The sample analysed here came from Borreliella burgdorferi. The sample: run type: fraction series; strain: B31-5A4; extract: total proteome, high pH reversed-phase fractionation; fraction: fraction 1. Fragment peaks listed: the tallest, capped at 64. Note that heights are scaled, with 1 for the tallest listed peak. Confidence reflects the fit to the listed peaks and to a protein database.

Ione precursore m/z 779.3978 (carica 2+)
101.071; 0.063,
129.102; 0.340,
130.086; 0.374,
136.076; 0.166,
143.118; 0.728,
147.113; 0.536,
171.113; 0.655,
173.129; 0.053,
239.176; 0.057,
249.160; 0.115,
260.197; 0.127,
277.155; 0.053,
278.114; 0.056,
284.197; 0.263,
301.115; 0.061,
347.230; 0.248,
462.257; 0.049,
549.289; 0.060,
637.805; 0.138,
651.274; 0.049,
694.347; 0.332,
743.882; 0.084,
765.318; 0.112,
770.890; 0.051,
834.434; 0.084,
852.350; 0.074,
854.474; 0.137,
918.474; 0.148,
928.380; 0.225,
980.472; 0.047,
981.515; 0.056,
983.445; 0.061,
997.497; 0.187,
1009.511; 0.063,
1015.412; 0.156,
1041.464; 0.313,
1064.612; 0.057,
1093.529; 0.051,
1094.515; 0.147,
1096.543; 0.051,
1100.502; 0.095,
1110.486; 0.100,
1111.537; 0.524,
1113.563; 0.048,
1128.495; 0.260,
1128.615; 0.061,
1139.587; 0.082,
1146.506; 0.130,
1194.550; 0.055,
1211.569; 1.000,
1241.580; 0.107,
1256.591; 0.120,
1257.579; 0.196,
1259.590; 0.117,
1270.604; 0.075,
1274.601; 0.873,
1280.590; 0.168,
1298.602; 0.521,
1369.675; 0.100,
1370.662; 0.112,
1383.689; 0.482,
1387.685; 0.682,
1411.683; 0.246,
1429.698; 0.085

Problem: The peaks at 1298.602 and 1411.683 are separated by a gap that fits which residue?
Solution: gap=113.081; residue=leucine or isoleucine (L/I); residue mass=113.084

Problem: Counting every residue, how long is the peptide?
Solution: A total of 13 residues.

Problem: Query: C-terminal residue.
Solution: K, lysine.

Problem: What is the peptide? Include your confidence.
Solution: IGKELC[Carbamidomethyl]DFFTSLK
How sure: 0.90

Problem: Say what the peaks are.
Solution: 1211.57 b10, 143.12 a2, 1387.69 y11, 171.11 b2, 147.11 y1, 1298.60 b11, 1383.69 a12, 130.09 y1-NH3, 129.10 y1-H2O, 694.35 y11^2, 347.23 y3, 1411.68 b12, 1280.59 b11-H2O, 260.20 y2, 1259.59 y10, 1370.66 y11-NH3, 1241.58 y10-H2O, 1369.68 y11-H2O, 1270.60 a11, 1194.55 b10-NH3, 770.89 precursor-NH3^2